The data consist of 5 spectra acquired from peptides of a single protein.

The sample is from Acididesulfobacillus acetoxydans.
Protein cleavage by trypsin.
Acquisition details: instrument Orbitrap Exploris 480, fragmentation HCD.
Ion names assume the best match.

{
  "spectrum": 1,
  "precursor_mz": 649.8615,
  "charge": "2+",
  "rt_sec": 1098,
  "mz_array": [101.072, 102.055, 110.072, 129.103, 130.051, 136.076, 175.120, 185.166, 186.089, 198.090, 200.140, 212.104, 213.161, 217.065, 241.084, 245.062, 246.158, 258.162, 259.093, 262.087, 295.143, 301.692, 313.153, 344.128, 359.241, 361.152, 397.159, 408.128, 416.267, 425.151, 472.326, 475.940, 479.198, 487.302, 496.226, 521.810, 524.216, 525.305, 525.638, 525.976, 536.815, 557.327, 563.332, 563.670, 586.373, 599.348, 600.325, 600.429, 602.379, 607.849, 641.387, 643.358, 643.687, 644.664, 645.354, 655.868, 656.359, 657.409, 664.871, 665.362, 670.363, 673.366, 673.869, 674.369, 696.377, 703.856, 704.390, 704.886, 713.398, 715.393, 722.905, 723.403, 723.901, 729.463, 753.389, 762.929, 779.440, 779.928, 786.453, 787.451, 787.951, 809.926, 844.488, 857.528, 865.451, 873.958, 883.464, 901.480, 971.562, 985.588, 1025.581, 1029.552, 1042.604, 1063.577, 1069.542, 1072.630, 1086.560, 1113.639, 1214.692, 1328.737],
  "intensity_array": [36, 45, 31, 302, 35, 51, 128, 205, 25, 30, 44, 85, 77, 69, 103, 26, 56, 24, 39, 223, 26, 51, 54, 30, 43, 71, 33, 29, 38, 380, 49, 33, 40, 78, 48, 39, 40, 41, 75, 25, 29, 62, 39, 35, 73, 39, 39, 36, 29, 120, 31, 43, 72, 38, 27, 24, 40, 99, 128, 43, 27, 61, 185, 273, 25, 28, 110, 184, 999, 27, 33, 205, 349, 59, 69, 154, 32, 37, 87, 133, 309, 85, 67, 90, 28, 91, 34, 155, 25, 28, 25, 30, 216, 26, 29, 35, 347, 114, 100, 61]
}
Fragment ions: 101.072 imm(Q); 102.055 imm(E); 175.120 y1; 185.166 a2; 213.161 b2; 246.158 y2; 416.267 y4; 487.302 y5; 586.373 y6; 600.325 y12++; 657.409 y7; 786.453 y8; 865.451 b9-H2O; 883.464 b9; 901.480 y9; 1029.552 y10; 1069.542 y11-NH3; 1086.560 y11
Peptide matches:
* VIGQDEAVAAVAR (confidence 99%)

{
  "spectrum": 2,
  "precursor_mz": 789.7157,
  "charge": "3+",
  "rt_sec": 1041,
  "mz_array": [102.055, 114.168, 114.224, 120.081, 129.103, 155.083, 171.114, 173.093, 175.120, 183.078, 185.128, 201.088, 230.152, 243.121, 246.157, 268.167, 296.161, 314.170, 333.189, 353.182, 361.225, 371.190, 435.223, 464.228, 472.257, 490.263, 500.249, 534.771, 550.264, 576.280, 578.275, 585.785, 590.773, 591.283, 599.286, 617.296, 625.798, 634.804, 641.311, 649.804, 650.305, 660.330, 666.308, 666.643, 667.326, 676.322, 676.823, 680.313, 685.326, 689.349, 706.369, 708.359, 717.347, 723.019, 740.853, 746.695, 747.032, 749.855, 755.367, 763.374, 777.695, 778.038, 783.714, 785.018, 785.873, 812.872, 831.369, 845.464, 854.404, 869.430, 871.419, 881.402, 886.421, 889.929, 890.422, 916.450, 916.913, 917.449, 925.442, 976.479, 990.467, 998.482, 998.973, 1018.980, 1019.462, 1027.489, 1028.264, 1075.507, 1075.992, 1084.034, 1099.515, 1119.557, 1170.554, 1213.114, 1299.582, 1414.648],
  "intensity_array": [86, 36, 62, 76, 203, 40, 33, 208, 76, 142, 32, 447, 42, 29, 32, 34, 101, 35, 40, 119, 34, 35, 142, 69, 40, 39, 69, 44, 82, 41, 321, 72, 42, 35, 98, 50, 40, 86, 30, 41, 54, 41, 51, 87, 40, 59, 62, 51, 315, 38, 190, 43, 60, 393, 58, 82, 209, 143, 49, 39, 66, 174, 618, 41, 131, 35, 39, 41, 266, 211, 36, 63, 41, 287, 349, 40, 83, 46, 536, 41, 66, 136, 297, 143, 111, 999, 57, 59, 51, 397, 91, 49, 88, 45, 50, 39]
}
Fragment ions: 102.055 a1; 120.081 imm(F); 171.114 int. LG; 173.093 a2; 175.120 y1; 183.078 b2-H2O; 185.128 int. AL; 201.088 b2; 246.157 y2; 296.161 b3-H2O; 314.170 b3; 333.189 y3; 353.182 b4-H2O; 371.190 b4; 435.223 y7++; 464.228 y4; 500.249 b5-H2O; 534.771 b10++; 550.264 y9++; 578.275 y5; 585.785 y10++; 590.773 b11-NH3++; 599.286 b11++; 625.798 b12-H2O++; 634.804 b12++; 650.305 y11++; 660.330 b7; 676.322 b13-H2O++; 676.823 b13-NH3++; 685.326 b13++; 689.349 y6-NH3; 706.369 y6; 723.019 y19+++; 740.853 b14-H2O++; 746.695 y20+++; 747.032 y20+++ iso1; 749.855 b14++; 783.714 p-H2O+++; 785.873 y13++; 831.369 b15++; 854.404 y14++; 869.430 y7; 881.402 y15-NH3++; 886.421 b16-H2O++; 889.929 y15++; 916.913 y16-NH3++; 925.442 y16++; 990.467 y17-NH3++; 998.482 y8; 998.973 y17++; 1018.980 y18-NH3++; 1027.489 y18++; 1075.507 y19-NH3++; 1084.034 y19++; 1099.515 y9; 1119.557 y20++; 1170.554 y10; 1299.582 y11; 1414.648 y12
Peptide matches:
* EALGFAAHRDEATEYKNMSAR (confidence 99%)

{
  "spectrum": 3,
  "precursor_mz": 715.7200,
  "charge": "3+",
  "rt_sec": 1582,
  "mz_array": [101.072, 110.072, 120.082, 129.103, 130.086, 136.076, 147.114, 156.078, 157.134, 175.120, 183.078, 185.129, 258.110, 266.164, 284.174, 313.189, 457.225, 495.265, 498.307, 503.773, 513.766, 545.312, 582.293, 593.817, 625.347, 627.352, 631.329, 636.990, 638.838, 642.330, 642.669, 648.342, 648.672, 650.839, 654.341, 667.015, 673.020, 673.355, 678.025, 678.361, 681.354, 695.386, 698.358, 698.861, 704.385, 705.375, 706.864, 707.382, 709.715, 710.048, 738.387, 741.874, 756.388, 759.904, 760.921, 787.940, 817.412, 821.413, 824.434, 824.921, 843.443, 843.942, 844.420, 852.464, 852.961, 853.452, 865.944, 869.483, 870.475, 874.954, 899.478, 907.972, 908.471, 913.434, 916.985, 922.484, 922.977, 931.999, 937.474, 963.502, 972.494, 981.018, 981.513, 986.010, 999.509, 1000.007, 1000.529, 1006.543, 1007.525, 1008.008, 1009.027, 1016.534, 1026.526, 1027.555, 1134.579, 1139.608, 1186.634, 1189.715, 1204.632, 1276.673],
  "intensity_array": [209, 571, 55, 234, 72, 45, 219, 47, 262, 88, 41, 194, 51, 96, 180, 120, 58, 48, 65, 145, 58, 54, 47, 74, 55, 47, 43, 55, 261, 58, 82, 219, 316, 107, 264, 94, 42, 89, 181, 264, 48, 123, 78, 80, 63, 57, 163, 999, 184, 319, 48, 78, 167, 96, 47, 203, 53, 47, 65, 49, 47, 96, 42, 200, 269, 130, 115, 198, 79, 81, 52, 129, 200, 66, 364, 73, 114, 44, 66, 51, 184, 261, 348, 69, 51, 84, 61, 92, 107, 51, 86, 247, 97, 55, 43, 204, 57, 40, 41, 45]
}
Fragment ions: 101.072 imm(Q); 110.072 imm(H); 129.103 y1-H2O; 130.086 y1-NH3; 147.114 y1; 157.134 a2; 185.129 b2; 258.110 int. QE; 266.164 y2-H2O; 284.174 y2; 313.189 b3; 457.225 b8++; 495.265 y8-NH3++; 498.307 y4; 503.773 y8++; 513.766 b9++; 627.352 y5; 638.838 b11++; 654.341 y16+++; 678.025 y17+++; 678.361 y17+++ iso1; 695.386 b12++; 709.715 p-H2O+++; 710.048 p-NH3+++; 738.387 y6-H2O; 756.388 y6; 759.904 b13++; 787.940 y13++; 824.434 b14++; 843.942 y14-NH3++; 852.464 y14++; 852.961 y14++ iso1; 865.944 b15-H2O++; 869.483 y7; 874.954 b15++; 907.972 y15-H2O++; 908.471 y15-NH3++; 913.434 b8; 916.985 y15++; 922.484 b16-H2O++; 922.977 b16-NH3++; 972.494 y16-NH3++; 981.018 y16++; 981.513 y16++ iso1; 1000.007 b17++; 1006.543 y8; 1007.525 y17-H2O++; 1008.008 y17-NH3++; 1016.534 y17++; 1026.526 b9; 1139.608 b10; 1276.673 b11
Peptide matches:
* LAQEEGERLLHLEETLHK (confidence 99%)

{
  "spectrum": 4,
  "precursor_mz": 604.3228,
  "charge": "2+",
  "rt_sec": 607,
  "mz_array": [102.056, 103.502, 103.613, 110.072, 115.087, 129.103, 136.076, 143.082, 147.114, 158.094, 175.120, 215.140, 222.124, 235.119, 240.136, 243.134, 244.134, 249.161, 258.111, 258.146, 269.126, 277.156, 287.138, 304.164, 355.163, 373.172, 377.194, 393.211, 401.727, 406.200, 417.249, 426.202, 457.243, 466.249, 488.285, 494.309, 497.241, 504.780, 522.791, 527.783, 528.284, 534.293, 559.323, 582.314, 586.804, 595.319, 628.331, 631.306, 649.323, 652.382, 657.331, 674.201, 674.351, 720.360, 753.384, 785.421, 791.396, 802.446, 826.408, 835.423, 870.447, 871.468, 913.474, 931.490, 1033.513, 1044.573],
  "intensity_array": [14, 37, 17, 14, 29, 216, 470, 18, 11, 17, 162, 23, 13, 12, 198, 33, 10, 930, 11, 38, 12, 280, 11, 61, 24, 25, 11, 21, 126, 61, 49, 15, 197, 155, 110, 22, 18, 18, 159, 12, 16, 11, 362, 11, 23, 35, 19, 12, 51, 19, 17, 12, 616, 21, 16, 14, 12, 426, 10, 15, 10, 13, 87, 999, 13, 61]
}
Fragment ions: 102.056 imm(E); 115.087 int. AA-CO; 136.076 imm(Y); 143.082 int. AA; 158.094 y1-NH3; 175.120 y1; 215.140 int. IE-CO; 240.136 int. EK-H2O; 243.134 int. IE; 249.161 a2; 258.111 int. DAA; 258.146 int. EK; 277.156 b2; 287.138 y2-NH3; 304.164 y2; 355.163 int. EKD-H2O; 373.172 int. EKD; 393.211 y7-NH3++; 401.727 y7++; 406.200 b3; 417.249 y3; 457.243 y8-H2O++; 466.249 y8++; 488.285 y4; 522.791 y9++; 534.293 b4; 559.323 y5; 595.319 p-H2O++; 631.306 b5-H2O; 649.323 b5; 674.351 y6; 720.360 b6; 785.421 y7-NH3; 791.396 b7; 802.446 y7; 913.474 y8-H2O; 931.490 y8; 1044.573 y9
Peptide matches:
* YIEKDAALER (confidence 99%)

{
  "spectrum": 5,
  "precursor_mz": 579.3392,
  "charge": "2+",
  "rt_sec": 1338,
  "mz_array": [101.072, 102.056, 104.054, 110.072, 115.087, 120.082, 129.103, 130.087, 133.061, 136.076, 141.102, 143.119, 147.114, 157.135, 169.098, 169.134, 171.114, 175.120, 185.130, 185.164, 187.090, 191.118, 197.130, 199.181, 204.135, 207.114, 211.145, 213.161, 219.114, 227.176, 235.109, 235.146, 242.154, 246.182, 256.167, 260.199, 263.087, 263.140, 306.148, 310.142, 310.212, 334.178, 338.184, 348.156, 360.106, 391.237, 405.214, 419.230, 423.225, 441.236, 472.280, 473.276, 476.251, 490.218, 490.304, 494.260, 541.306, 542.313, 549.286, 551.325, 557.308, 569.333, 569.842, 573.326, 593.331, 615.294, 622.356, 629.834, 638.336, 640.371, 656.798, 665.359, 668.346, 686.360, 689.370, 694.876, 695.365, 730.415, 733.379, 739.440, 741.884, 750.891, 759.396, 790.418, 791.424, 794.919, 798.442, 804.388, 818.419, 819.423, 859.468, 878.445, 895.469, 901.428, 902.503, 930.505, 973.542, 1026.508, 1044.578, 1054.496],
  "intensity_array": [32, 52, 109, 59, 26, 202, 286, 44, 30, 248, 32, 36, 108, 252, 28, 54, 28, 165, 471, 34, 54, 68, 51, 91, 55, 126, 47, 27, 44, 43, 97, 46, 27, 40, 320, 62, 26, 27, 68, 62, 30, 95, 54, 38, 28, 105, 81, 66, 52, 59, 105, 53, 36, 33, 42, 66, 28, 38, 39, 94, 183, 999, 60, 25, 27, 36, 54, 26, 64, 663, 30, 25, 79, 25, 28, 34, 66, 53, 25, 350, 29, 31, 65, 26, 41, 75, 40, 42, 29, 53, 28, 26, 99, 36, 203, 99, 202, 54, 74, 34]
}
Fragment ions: 129.103 y1-H2O; 130.087 y1-NH3; 136.076 imm(Y); 141.102 int. AP-CO; 143.119 int. VA-CO; 147.114 y1; 157.135 a2; 169.098 int. AP; 171.114 int. VA; 185.130 b2; 207.114 int. AY-CO; 235.109 int. AY; 235.146 int. YV-CO; 256.167 b3; 260.199 y2; 263.140 int. YV; 306.148 int. AAY; 310.142 int. PPD; 334.178 int. AYV; 391.237 a4; 405.214 int. AAYV; 419.230 b4; 423.225 int. PPDL; 472.280 y4; 551.325 y5-H2O; 569.333 y5; 622.356 y6-H2O; 640.371 y6; 739.440 y7; 902.503 y8; 973.542 y9; 1044.578 y10
Peptide matches:
* LAAYVAPPDLK (confidence 99%)

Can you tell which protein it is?
ATP-dependent Clp protease ATP-binding subunit signature (DEACI_0692, A0A8S0VVS2).

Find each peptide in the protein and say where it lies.
YIEKDAALER (332-341), LAAYVAPPDLK (413-423), LAQEEGERLLHLEETLHK (500-517), VIGQDEAVAAVAR (519-531), EALGFAAHRDEATEYKNMSAR (677-697).

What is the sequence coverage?
They account for 73 of the protein's 815 residues (9%).